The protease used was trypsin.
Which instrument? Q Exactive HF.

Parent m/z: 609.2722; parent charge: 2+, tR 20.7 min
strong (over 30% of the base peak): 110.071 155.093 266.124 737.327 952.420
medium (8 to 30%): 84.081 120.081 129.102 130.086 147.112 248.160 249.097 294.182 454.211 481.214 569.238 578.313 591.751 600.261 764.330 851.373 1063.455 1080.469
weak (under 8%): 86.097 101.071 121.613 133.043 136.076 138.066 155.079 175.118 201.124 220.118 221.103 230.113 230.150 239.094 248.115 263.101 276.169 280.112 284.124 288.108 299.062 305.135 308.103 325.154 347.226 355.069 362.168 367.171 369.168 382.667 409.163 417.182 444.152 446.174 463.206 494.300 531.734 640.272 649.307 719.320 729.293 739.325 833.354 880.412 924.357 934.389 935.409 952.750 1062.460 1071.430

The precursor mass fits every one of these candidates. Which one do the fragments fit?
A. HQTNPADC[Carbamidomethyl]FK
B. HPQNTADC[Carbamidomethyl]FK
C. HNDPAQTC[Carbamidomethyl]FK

A, sequence HQTNPADC[Carbamidomethyl]FK. Tally of matched b and y ions: 19 for A, 12 for B and 8 for C.

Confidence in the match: 99%
Interpreted peaks:
147.112  y1
294.182  y2
454.211  y3
569.238  y4
640.272  y5
737.327  y6
369.168  y6++
851.373  y7
952.420  y8
1080.469  y9
266.124  b2
367.171  b3
481.214  b4
649.307  b6
325.154  b6++
764.330  b7
382.667  b7++
924.357  b8
1071.430  b9
129.102  y1-H2O
130.086  y1-NH3
276.169  y2-H2O
719.320  y6-H2O
833.354  y7-H2O
417.182  y7-H2O++
1062.460  y9-H2O
1063.455  y9-NH3
531.734  y9-H2O++
248.115  b2-H2O
249.097  b2-NH3
463.206  b4-H2O
600.261  parent-H2O++
230.113  int. QT
284.124  int. PAD
444.152  int. PADC[Carbamidomethyl]
84.081  immonium K-NH3
101.071  immonium Q
110.071  immonium H
120.081  immonium F
133.043  immonium C(cam)